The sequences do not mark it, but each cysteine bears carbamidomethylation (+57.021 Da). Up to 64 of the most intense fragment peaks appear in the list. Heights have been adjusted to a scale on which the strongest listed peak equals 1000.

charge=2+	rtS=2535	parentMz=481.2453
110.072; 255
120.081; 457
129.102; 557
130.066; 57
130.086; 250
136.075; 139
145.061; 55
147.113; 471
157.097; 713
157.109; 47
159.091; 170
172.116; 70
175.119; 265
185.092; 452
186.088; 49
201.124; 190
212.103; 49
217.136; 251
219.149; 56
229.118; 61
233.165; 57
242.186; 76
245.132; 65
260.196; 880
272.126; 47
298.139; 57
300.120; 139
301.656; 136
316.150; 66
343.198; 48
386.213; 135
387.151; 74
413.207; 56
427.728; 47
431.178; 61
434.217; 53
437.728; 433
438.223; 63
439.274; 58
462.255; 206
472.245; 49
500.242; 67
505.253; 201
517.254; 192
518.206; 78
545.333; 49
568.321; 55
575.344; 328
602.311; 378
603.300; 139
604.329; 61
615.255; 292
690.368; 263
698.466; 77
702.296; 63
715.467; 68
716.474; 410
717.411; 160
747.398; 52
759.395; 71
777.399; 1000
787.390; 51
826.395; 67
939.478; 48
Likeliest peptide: SPSDLSDIK - 0.99
Formula: C40H68N10O17 | Calculated monoisotopic mass: 960.4764 Da | Protein match: Alpha-2-macroglobulin receptor-associated protein (LRPAP1, P30533) | Position in protein: 205-213 | Protein's organism: Homo sapiens | Order not shown by the fragments: S6-D7
Ion assignments: 777.40 y7, 260.20 y2, 157.10 a2, 129.10 y1-H2O, 147.11 y1, 185.09 b2, 437.73 y8^2, 575.34 y5, 690.37 y6, 130.09 y1-NH3, 462.26 y4, 201.12 internal LS, 300.12 internal PSD, 242.19 y2-H2O, 387.15 b4, 759.40 y7-H2O, 500.24 b5, 316.15 internal SDL, 702.30 b7, 431.18 internal DLSD, 229.12 internal DL, 298.14 internal SDL-H2O, 472.25 precursor-H2O^2, 272.13 b3

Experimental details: Sampled organism(s): Homo sapiens. Fragmentation technique: HCD.